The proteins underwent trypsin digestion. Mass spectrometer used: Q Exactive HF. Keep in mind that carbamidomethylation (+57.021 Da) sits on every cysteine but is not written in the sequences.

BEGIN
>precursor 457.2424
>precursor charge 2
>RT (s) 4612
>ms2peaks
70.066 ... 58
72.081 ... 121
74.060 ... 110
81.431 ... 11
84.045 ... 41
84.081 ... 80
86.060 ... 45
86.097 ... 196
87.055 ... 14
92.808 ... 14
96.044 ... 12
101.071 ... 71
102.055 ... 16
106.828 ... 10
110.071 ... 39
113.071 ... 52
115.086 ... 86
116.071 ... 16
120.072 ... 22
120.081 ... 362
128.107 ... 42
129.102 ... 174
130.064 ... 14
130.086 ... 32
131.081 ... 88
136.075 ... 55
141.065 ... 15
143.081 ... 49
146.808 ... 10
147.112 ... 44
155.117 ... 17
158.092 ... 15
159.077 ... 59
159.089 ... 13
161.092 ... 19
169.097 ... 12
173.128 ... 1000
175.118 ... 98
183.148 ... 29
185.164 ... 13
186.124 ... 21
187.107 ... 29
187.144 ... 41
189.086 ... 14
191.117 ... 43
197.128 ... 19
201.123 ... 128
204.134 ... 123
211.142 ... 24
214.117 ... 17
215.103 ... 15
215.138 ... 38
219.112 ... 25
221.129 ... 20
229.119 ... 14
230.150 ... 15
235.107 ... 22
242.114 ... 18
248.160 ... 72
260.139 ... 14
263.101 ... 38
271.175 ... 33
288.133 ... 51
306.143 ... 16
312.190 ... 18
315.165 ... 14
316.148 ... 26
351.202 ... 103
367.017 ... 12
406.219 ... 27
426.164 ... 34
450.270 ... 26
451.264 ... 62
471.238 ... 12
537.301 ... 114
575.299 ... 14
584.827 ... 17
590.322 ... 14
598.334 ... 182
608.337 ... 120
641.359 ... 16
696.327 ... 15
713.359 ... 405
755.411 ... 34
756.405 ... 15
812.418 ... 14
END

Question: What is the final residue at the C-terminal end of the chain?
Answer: The residue is lysine (K).

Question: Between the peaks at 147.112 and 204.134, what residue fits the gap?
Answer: Taking the difference yields 57.022, in agreement with glycine (G), residue mass 57.021.

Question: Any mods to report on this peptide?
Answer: Nope.

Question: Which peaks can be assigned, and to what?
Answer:
y1 +K	147.112
y2 +G	204.134
y3 +F	351.202
y4 +V	450.270
y5 +S	537.301
y6 +A	608.337
y7 +F	755.411
b2 +GT	159.077
b3 +F	306.143
y1-H2O	129.102
y1-NH3	130.086
y2-H2O	186.124
y2-NH3	187.107
y6-H2O	590.322
b2-H2O	141.065
b3-H2O	288.133
a2	131.081
imm. V	72.081
imm. T	74.060
imm. K-NH3	84.081
imm. F	120.081

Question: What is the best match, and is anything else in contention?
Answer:
#1 GTFASVFGK - 0.99
Probable co-eluting peptide: TVDFYLR [z=2] - y1 175.118, b2 201.123, b3 316.148, y3 451.264, y4 598.334, y5 713.359